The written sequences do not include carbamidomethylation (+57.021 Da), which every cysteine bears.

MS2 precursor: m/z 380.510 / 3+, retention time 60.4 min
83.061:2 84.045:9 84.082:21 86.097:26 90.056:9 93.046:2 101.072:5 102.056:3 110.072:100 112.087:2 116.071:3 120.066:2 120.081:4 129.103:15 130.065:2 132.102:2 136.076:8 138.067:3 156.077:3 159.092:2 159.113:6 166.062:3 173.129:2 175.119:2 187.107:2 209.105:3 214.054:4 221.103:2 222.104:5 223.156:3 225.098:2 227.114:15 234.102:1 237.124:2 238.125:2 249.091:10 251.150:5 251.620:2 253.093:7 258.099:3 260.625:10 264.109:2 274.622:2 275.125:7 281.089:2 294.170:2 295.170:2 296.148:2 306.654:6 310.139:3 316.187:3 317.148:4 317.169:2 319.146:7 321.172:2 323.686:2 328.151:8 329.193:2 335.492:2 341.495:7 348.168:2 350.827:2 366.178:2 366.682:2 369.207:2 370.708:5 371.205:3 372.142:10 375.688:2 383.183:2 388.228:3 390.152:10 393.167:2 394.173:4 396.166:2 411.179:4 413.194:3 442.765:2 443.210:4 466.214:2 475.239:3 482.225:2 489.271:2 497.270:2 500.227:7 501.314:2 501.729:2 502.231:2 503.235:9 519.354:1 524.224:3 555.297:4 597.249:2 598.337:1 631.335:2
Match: HHDLHSWHA 99%
Modified residues: none | Molecular formula: C51H66N18O13 | Calculated mass: 1138.5057 Da | Intensity explained: 51% | Cleavages seen: 8 of 8 | Organism: Homo sapiens | Observed mass: 1138.508 Da
What each peak is: 86.097 [immonium L/I], 90.056 [y1+], 110.072 [immonium H], 138.067 [b2++], 159.092 [immonium W], 209.105 [y2-H2O+], 223.156 [internal LH-CO], 225.098 [internal HS], 227.114 [y2+], 251.150 [internal LH], 253.093 [internal HD], 275.125 [b2+], 310.139 [y5-H2O++], 319.146 [y5++], 366.178 [internal HDL], 366.682 [y6-H2O++], 372.142 [b3-H2O+], 375.688 [y6++], 390.152 [b3+], 393.167 [internal HSW-H2O], 411.179 [internal HSW], 413.194 [y3+], 475.239 [a4+], 500.227 [y4+], 501.729 [y8++], 503.235 [b4+]

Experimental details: Organism: Homo sapiens. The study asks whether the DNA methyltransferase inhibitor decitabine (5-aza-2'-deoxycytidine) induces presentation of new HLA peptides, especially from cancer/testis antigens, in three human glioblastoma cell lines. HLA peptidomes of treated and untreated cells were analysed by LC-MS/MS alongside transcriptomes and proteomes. Conditions of this sample: material: glioblastoma cell line cells. The spectra were recorded with HCD fragmentation.